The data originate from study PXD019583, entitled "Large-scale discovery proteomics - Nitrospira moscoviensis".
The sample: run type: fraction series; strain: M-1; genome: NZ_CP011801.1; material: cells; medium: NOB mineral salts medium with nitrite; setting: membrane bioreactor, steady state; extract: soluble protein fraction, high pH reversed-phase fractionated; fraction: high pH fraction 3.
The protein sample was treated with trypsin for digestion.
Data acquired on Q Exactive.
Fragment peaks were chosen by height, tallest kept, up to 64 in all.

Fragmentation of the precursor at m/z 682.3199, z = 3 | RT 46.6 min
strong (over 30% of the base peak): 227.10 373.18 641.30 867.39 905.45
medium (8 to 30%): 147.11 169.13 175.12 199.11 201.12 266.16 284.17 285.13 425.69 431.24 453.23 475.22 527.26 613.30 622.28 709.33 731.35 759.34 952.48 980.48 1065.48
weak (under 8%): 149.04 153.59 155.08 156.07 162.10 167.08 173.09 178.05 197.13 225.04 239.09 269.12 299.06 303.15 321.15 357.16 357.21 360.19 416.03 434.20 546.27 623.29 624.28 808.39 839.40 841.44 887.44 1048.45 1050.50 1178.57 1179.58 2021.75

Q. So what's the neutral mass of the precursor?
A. Mass (neutral) 2043.938 Da, computed as (m/z − 1.00728) × 3.

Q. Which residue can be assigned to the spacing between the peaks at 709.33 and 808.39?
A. Gap of 99.06 observed, consistent with residue mass 99.07 for valine (V).

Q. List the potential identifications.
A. RTDPGNPELC(+57.02)PVYDFHK
Reliability: high
Not ruled out: n/a

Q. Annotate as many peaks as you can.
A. 147.11 y1, 284.17 y2, 431.24 y3, 546.27 y4, 709.33 y5, 808.39 y6, 905.45 y7, 453.23 y7²⁺, 1065.48 y8, 1178.57 y9, 373.18 b3, 527.26 b5, 641.30 b6, 321.15 b6²⁺, 867.39 b8, 434.20 b8²⁺, 980.48 b9, 266.16 y2-H2O, 887.44 y7-H2O, 1048.45 y8-NH3, 623.29 b6-H2O, 624.28 b6-NH3, 425.69 b8-NH3²⁺, 613.30 a6, 952.48 a9, 155.08 int. PG, 169.13 int. PV-CO, 197.13 int. PV, 199.11 int. PE-CO, 227.10 int. PE, 269.12 int. PGN, 285.13 int. FH, 357.16 int. C(+57.02)PV, 360.19 int. PVY, 475.22 int. PVYD, 759.34 int. PVYDFH, 1179.58 y9 iso1

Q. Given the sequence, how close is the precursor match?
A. From the calculated m/z, 682.3230, an error of -4.6 ppm follows.

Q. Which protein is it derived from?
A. Tryptophan--tRNA ligase (trpS, A0A0K2GHJ2), residues 232 to 248.